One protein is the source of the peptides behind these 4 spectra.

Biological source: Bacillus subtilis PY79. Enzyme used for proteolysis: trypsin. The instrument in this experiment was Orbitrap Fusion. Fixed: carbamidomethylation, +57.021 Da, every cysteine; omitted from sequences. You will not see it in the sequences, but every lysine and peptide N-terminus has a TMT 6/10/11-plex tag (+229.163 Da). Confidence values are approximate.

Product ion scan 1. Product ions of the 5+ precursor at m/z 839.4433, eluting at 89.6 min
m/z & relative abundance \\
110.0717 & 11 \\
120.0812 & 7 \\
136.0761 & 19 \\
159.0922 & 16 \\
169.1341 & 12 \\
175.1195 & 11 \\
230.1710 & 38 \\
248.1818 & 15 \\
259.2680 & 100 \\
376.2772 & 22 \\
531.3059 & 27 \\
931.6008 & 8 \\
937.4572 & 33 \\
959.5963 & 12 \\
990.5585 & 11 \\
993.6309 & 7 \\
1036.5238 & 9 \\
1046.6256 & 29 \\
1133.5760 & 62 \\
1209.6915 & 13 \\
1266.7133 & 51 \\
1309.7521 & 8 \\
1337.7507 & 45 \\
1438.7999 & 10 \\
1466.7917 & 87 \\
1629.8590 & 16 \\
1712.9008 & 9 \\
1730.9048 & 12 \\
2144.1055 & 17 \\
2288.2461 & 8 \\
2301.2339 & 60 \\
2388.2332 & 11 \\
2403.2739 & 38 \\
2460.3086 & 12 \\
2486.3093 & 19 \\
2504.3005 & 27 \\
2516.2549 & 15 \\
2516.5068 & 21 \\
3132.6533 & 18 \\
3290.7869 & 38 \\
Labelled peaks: y1 175.1195; y4 531.3059; y8 937.4572; y9 1036.5238; y10 1133.5760; b5 959.5963; b6 1046.6256; b7 1209.6915; b8 1266.7133; b9 1337.7507; b10 1466.7917; b11 1629.8590; b12 1730.9048; b15 2288.2461; b16 2403.2739; b17 2504.3005; b12-H2O 1712.9008; b17-H2O 2486.3093; a5 931.6008; a9 1309.7521; a10 1438.7999; Y immonium 136.0761; W immonium 159.0922; tag ion 230.1710
Sequence: KGESVSYGAEYTAEKDTWIGTVPVGYADGWLR [99%]

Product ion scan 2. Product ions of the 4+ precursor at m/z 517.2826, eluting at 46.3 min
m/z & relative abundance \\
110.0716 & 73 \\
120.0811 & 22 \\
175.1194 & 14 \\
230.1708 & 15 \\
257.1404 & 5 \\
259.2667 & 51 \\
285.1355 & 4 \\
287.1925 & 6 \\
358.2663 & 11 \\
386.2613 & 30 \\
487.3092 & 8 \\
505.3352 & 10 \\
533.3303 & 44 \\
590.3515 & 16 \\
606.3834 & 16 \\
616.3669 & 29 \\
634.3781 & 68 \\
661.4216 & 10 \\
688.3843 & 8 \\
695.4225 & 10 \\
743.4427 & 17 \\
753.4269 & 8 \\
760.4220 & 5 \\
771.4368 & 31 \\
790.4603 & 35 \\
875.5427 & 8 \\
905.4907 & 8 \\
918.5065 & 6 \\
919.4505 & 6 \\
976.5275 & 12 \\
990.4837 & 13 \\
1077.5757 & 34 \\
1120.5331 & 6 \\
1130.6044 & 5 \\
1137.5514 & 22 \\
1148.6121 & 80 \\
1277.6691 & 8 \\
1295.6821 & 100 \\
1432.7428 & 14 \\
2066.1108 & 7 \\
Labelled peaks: y1 175.1194; y3 661.4216; y4 790.4603; y5 905.4907; y6 976.5275; y7 1077.5757; y8 1148.6121; y9 1295.6821; y10 1432.7428; b1 287.1925; b2 386.2613; b3 533.3303; b4 634.3781; b5 771.4368; b6 918.5065; y8-H2O 1130.6044; y9-H2O 1277.6691; b4-H2O 616.3669; b5-H2O 753.4269; a2 358.2663; a3 505.3352; a4 606.3834; a5 743.4427; parent 2066.1108; int. HF-CO 257.1404; int. HF 285.1355; int. EK 487.3092; H immonium 110.0716; F immonium 120.0811; tag ion 230.1708
Sequence: GVFTHFATADEKER [99%]

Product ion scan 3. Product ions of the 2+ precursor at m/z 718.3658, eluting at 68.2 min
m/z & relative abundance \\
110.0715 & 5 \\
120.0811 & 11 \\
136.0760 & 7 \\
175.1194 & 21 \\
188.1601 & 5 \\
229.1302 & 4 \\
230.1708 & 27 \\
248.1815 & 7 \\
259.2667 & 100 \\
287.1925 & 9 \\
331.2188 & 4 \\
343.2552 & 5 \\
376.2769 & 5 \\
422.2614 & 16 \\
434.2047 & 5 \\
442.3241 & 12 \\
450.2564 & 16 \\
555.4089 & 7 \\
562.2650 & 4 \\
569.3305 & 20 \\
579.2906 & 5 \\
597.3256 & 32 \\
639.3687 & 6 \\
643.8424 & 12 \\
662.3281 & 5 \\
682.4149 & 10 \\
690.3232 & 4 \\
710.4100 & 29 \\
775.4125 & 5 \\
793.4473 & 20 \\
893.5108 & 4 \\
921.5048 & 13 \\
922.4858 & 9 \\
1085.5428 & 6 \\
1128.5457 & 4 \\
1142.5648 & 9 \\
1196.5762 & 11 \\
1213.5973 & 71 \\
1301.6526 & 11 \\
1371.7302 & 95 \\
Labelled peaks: y1 175.1194; y4 579.2906; b1 287.1925; b2 450.2564; b3 597.3256; b4 710.4100; y3-NH3 434.2047; y4-NH3 562.2650; y5-CH4SO 662.3281; y6-CH4SO 775.4125; y7-CH4SO 922.4858; y8-CH4SO 1085.5428; b5-CH4SO 793.4473; b6-CH4SO 921.5048; a2 422.2614; a3 569.3305; a4 682.4149; F immonium 120.0811; Y immonium 136.0760; tag ion 230.1708
Sequence: GYFLM(ox)QFER [99%]

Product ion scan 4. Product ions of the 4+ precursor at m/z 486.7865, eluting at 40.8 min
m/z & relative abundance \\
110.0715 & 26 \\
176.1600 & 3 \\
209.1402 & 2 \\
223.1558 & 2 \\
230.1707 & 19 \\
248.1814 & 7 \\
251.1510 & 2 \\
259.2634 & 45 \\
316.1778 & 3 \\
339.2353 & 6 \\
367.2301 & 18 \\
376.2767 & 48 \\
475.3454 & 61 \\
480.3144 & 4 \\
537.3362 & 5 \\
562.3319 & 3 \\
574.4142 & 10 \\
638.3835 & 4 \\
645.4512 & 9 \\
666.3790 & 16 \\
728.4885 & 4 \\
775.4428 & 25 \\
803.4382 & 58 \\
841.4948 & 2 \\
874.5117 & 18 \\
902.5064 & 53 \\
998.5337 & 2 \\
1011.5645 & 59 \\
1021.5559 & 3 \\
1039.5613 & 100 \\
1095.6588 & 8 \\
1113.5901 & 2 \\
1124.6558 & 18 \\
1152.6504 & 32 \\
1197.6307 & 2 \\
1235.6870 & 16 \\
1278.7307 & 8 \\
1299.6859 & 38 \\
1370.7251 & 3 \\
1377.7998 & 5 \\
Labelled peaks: y1 376.2767; y2 475.3454; y3 574.4142; y4 645.4512; b1 367.2301; b2 480.3144; b3 537.3362; b4 666.3790; b5 803.4382; b6 902.5064; b7 1039.5613; b8 1152.6504; b9 1299.6859; b10 1370.7251; y5-CH4SO 728.4885; b7-H2O 1021.5559; b9-CH4SO 1235.6870; a1 339.2353; a4 638.3835; a5 775.4428; a6 874.5117; a7 1011.5645; a8 1124.6558; int. HL-CO 223.1558; int. HL 251.1510; H immonium 110.0715; tag ion 230.1707
Sequence: HIGEHVHLM(ox)AVVK [99%]

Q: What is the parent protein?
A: Alanine racemase 1 (alr1, P10725).

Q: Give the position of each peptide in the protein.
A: HIGEHVHLMAVVK (29-41), GVFTHFATADEKER (163-176), GYFLMQFER (177-185), KGESVSYGAEYTAEKDTWIGTVPVGYADGWLR (260-291).

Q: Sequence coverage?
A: Coverage = 68/389 residues = 17%.